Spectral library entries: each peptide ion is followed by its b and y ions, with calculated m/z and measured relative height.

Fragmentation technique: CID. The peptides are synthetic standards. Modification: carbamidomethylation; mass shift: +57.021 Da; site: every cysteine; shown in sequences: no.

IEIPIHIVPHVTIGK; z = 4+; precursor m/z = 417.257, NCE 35
  147.113 : 1 y1
  159.113 : 1 y3²⁺
  204.134 : 1 y2
  243.134 : 13 b2
  251.154 : 1 y7³⁺
  259.171 : 1 y5²⁺
  284.176 : 1 y8³⁺
  317.218 : 1 y3
  321.871 : 1 y9³⁺
  327.700 : 2 y6²⁺
  352.211 : 4 b6²⁺
  356.218 : 1 b3
  367.557 : 6 y10³⁺
  376.227 : 6 y7²⁺
  383.897 : 5 b10³⁺
  405.252 : 1 y11³⁺
  408.753 : 4 b7²⁺
  418.266 : 1 y4
  425.761 : 3 y8²⁺
  437.603 : 25 y12³⁺
  450.603 : 1 b12³⁺
  453.271 : 1 b4
  458.287 : 1 b8²⁺
  475.298 : 100 y13³⁺
  482.303 : 3 y9²⁺
  506.813 : 1 b9²⁺
  507.305 : 1 b14³⁺
  517.334 : 3 y5
  518.312 : 17 y14³⁺
  550.832 : 8 y10²⁺
  566.355 : 1 b5
  575.343 : 3 b10²⁺
  607.374 : 2 y11²⁺
  624.877 : 1 b11²⁺
  654.393 : 1 y6
  655.901 : 13 y12²⁺
  675.401 : 1 b12²⁺
  703.414 : 1 b6
  751.446 : 2 y7
  760.453 : 1 b14²⁺
  816.498 : 1 b7
  850.515 : 1 y8
  915.566 : 1 b8
  963.599 : 1 y9
  1012.619 : 1 b9
  1100.657 : 1 y10

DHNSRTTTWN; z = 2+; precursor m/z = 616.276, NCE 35
  253.093 : 28 b2
  319.140 : 10 y2
  356.162 : 5 b6²⁺
  367.136 : 7 b3
  406.686 : 5 b7²⁺
  420.188 : 7 y3
  433.212 : 2 y7²⁺
  454.168 : 4 b4
  457.210 : 14 b8²⁺
  521.235 : 7 y4
  550.249 : 100 b9²⁺
  558.763 : 73 y9²⁺
  610.269 : 9 b5
  622.283 : 1 y5
  711.317 : 13 b6
  778.384 : 10 y6
  812.365 : 12 b7
  865.416 : 19 y7
  913.412 : 23 b8
  979.459 : 42 y8
  1099.492 : 11 b9
  1116.518 : 1 y9

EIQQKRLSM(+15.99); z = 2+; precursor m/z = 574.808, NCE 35
  166.053 : 6 y1
  243.134 : 6 b2
  253.085 : 21 y2
  314.177 : 1 b5²⁺
  366.169 : 10 y3
  371.193 : 16 b3
  389.716 : 5 y6²⁺
  392.227 : 3 b6²⁺
  448.769 : 9 b7²⁺
  453.745 : 35 y7²⁺
  492.285 : 62 b8²⁺
  499.251 : 8 b4
  510.287 : 100 y8²⁺
  522.270 : 74 y4
  627.346 : 3 b5
  650.365 : 59 y5
  778.424 : 56 y6
  783.447 : 18 b6
  896.531 : 15 b7
  906.483 : 35 y7
  983.563 : 16 b8
  1019.567 : 1 y8

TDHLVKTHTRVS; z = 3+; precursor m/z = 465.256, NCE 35
  181.113 : 1 y3²⁺
  205.118 : 1 y2
  217.082 : 8 b2
  231.637 : 1 y4²⁺
  234.116 : 1 b4²⁺
  300.167 : 28 y5²⁺
  347.698 : 2 b6²⁺
  350.690 : 37 y6²⁺
  354.141 : 30 b3
  361.219 : 6 y3
  398.222 : 12 b7²⁺
  414.738 : 21 y7²⁺
  462.267 : 3 y4
  464.272 : 1 y8²⁺
  467.225 : 1 b4
  517.275 : 2 b9²⁺
  520.814 : 100 y9²⁺
  566.293 : 19 b5
  589.344 : 56 y10²⁺
  595.325 : 3 b10²⁺
  599.326 : 22 y5
  644.860 : 15 b11²⁺
  646.857 : 4 y11²⁺
  694.388 : 8 b6
  700.374 : 21 y6
  795.436 : 3 b7
  828.469 : 2 y7
  927.537 : 2 y8
  1040.621 : 1 y9

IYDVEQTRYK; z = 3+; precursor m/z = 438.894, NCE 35
  147.113 : 1 y1
  277.155 : 7 b2
  284.166 : 1 y4²⁺
  310.176 : 1 y2
  348.195 : 1 y5²⁺
  392.182 : 1 b3
  412.717 : 2 y6²⁺
  462.251 : 4 y7²⁺
  466.277 : 1 y3
  491.250 : 1 b4
  503.254 : 1 b8²⁺
  519.764 : 100 y8²⁺
  567.325 : 1 y4
  584.785 : 1 b9²⁺
  601.296 : 65 y9²⁺
  620.293 : 1 b5
  695.383 : 1 y5
  748.351 : 1 b6
  824.426 : 1 y6
  923.495 : 1 y7
  1005.500 : 1 b8
  1038.521 : 1 y8

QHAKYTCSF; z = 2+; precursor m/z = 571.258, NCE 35
  166.086 : 11 y1
  233.132 : 1 b4²⁺
  253.118 : 40 y2
  266.125 : 18 b2
  337.162 : 8 b3
  365.188 : 1 b6²⁺
  403.181 : 4 y6²⁺
  413.149 : 35 y3
  438.700 : 1 y7²⁺
  445.203 : 8 b7²⁺
  465.257 : 7 b4
  488.719 : 100 b8²⁺
  507.229 : 43 y8²⁺
  514.197 : 45 y4
  628.320 : 7 b5
  677.260 : 31 y5
  729.368 : 6 b6
  805.355 : 35 y6
  876.392 : 60 y7
  889.398 : 2 b7
  976.431 : 16 b8
  1013.451 : 5 y8

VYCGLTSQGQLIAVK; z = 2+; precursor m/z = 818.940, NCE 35
  246.181 : 3 y2
  263.139 : 1 b2
  317.218 : 39 y3
  364.737 : 1 y7²⁺
  423.170 : 12 b3
  428.766 : 1 y8²⁺
  430.302 : 20 y4
  472.282 : 1 y9²⁺
  480.191 : 3 b4
  543.386 : 12 y5
  593.275 : 22 b5
  607.859 : 1 y12²⁺
  671.445 : 8 y6
  687.874 : 100 y13²⁺
  694.323 : 18 b6
  728.466 : 48 y7
  769.406 : 12 y14²⁺
  781.355 : 10 b7
  856.525 : 32 y8
  909.413 : 20 b8
  943.557 : 64 y9
  966.435 : 5 b9
  1044.605 : 76 y10
  1094.494 : 7 b10
  1157.689 : 11 y11
  1207.578 : 13 b11
  1214.710 : 27 y12
  1320.662 : 62 b12
  1374.741 : 11 y13
  1391.699 : 16 b13
  1490.767 : 27 b14

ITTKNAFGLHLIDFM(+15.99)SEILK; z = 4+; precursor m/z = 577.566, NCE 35
  187.144 : 2 y3²⁺
  215.139 : 5 b2
  222.644 : 1 b4²⁺
  260.197 : 4 y2
  295.181 : 4 y5²⁺
  315.184 : 3 b6²⁺
  316.187 : 1 b3
  368.699 : 7 y6²⁺
  373.281 : 8 y3
  388.719 : 2 b7²⁺
  399.564 : 2 b11³⁺
  417.229 : 1 b8²⁺
  437.259 : 5 b12³⁺
  442.233 : 37 y7²⁺
  454.576 : 1 y11³⁺
  475.601 : 7 b13³⁺
  492.271 : 3 y12³⁺
  502.324 : 7 y4
  524.624 : 7 b14³⁺
  542.301 : 8 b10²⁺
  556.289 : 6 y9²⁺
  558.325 : 9 b5
  560.301 : 17 y14³⁺
  589.356 : 46 y5
  598.843 : 4 b11²⁺
  602.647 : 3 b16³⁺
  612.831 : 2 y10²⁺
  629.362 : 4 b6
  655.385 : 15 b12²⁺
  664.692 : 6 y17³⁺
  681.360 : 5 y11²⁺
  698.375 : 37 y18³⁺
  712.898 : 100 b13²⁺
  721.050 : 6 b19³⁺
  736.391 : 26 y6
  737.902 : 5 y12²⁺
  766.413 : 14 y13²⁺
  776.430 : 2 b7
  786.433 : 70 b14²⁺
  833.452 : 1 b8
  839.947 : 2 y14²⁺
  883.459 : 2 y7
  903.466 : 2 b16²⁺
  932.487 : 1 y16²⁺
  946.536 : 1 b9
  967.988 : 10 b17²⁺
  996.535 : 1 y17²⁺
  998.486 : 2 y8
  1024.530 : 3 b18²⁺
  1111.570 : 1 y9
  1196.679 : 1 b11

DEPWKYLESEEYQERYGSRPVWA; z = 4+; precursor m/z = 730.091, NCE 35
  245.077 : 14 b2
  276.134 : 5 y2
  328.656 : 3 b5²⁺
  342.130 : 3 b3
  358.198 : 3 y6²⁺
  364.530 : 1 y9³⁺
  375.203 : 2 y3
  386.709 : 3 y7²⁺
  407.544 : 2 y10³⁺
  410.187 : 3 b6²⁺
  450.230 : 2 y11³⁺
  466.729 : 4 b7²⁺
  468.240 : 3 y8²⁺
  472.255 : 10 y4
  504.585 : 6 y12³⁺
  528.209 : 9 b4
  531.251 : 12 b8²⁺
  546.291 : 11 y9²⁺
  547.599 : 7 y13³⁺
  574.767 : 7 b9²⁺
  590.613 : 8 y14³⁺
  610.812 : 14 y10²⁺
  619.624 : 13 y15³⁺
  628.357 : 10 y5
  639.288 : 10 b10²⁺
  656.304 : 8 b5
  661.630 : 20 b15³⁺
  662.638 : 27 y16³⁺
  674.841 : 28 y11²⁺
  700.332 : 30 y17³⁺
  703.809 : 29 b11²⁺
  715.389 : 19 y6
  754.687 : 4 y18³⁺
  756.373 : 81 y12²⁺
  772.410 : 18 y7
  785.341 : 14 b12²⁺
  797.385 : 9 y19³⁺
  819.367 : 13 b6
  820.894 : 49 y13²⁺
  848.387 : 18 b20³⁺
  849.370 : 14 b13²⁺
  859.412 : 27 y20³⁺
  928.932 : 51 y15²⁺
  932.451 : 18 b7
  934.777 : 9 y22³⁺
  935.473 : 18 y8
  943.437 : 100 b22³⁺
  991.942 : 9 b15²⁺
  993.453 : 38 y16²⁺
  1049.995 : 6 y17²⁺
  1061.494 : 17 b8
  1073.474 : 10 b16²⁺
  1091.574 : 2 y9
  1131.527 : 6 y18²⁺
  1145.500 : 2 b18²⁺
  1148.526 : 3 b9
  1195.574 : 1 y19²⁺
  1220.617 : 1 y10
  1223.551 : 2 b19²⁺
  1277.568 : 2 b10
  1288.614 : 1 y20²⁺
  1321.612 : 1 b21²⁺
  1337.140 : 1 y21²⁺
  1348.676 : 1 y11
  1406.611 : 1 b11
  1414.651 : 1 b22²⁺
  1511.739 : 1 y12
  1569.674 : 1 b12

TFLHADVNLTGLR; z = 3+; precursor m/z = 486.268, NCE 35
  173.116 : 1 y3²⁺
  175.119 : 1 y1
  223.640 : 5 y4²⁺
  249.123 : 7 b2
  250.137 : 1 b4²⁺
  280.182 : 4 y5²⁺
  285.655 : 1 b5²⁺
  288.203 : 4 y2
  337.203 : 6 y6²⁺
  343.169 : 2 b6²⁺
  345.224 : 72 y3
  362.207 : 1 b3
  386.737 : 5 y7²⁺
  392.703 : 8 b7²⁺
  444.251 : 1 y8²⁺
  446.272 : 100 y4
  449.725 : 29 b8²⁺
  479.769 : 2 y9²⁺
  499.266 : 4 b4
  506.267 : 54 b9²⁺
  548.299 : 26 y10²⁺
  556.790 : 23 b10²⁺
  559.356 : 21 y5
  570.303 : 1 b5
  585.301 : 2 b11²⁺
  604.841 : 23 y11²⁺
  673.399 : 6 y6
  678.375 : 1 y12²⁺
  685.330 : 6 b6
  772.468 : 1 y7
  784.399 : 11 b7
  887.495 : 1 y8
  898.442 : 19 b8
  958.532 : 1 y9
  1011.526 : 3 b9
  1169.595 : 1 b11

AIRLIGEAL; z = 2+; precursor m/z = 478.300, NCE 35
  185.128 : 4 b2
  203.139 : 33 y2
  227.660 : 1 b4²⁺
  284.202 : 1 b5²⁺
  332.182 : 2 y3
  341.230 : 10 b3
  377.235 : 6 b7²⁺
  389.203 : 25 y4
  412.753 : 100 b8²⁺
  442.782 : 1 y8²⁺
  454.314 : 7 b4
  502.287 : 5 y5
  567.398 : 55 b5
  615.371 : 8 y6
  624.419 : 7 b6
  753.462 : 64 b7
  771.472 : 11 y7
  824.499 : 65 b8

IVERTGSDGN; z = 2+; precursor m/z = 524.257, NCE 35
  190.082 : 4 y2
  213.160 : 27 b2
  300.179 : 4 b5²⁺
  305.109 : 4 y3
  342.202 : 6 b3
  372.206 : 6 b7²⁺
  392.141 : 12 y4
  418.181 : 17 y8²⁺
  429.719 : 9 b8²⁺
  449.163 : 22 y5
  458.230 : 63 b9²⁺
  467.715 : 27 y9²⁺
  498.303 : 34 b4
  550.210 : 18 y6
  599.351 : 14 b5
  656.373 : 20 b6
  706.311 : 21 y7
  743.405 : 16 b7
  835.354 : 100 y8
  858.432 : 18 b8
  915.453 : 31 b9
  934.422 : 10 y9

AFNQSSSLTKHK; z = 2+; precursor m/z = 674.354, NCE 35
  219.113 : 5 b2
  284.172 : 18 y2
  333.156 : 8 b3
  357.219 : 1 y6²⁺
  412.267 : 10 y3
  444.251 : 4 y8²⁺
  461.214 : 8 b4
  508.280 : 3 y9²⁺
  513.314 : 20 y4
  548.246 : 22 b5
  565.302 : 100 y10²⁺
  601.302 : 24 b11²⁺
  626.398 : 19 y5
  635.278 : 9 b6
  638.836 : 25 y11²⁺
  713.430 : 19 y6
  722.310 : 2 b7
  800.462 : 39 y7
  835.394 : 9 b8
  887.495 : 53 y8
  936.442 : 9 b9
  1015.553 : 14 y9
  1064.537 : 13 b10
  1129.596 : 17 y10
  1201.596 : 5 b11

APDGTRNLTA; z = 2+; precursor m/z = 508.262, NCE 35
  169.097 : 6 b2
  191.103 : 17 y2
  284.124 : 6 b3
  299.651 : 1 b6²⁺
  304.187 : 2 y3
  341.146 : 1 b4
  356.672 : 1 b7²⁺
  413.214 : 17 b8²⁺
  418.230 : 1 y4
  424.217 : 7 y8²⁺
  442.193 : 12 b5
  463.738 : 78 b9²⁺
  472.743 : 100 y9²⁺
  574.331 : 7 y5
  598.294 : 6 b6
  675.378 : 3 y6
  712.337 : 4 b7
  732.400 : 16 y7
  825.421 : 34 b8
  847.427 : 26 y8
  926.469 : 1 b9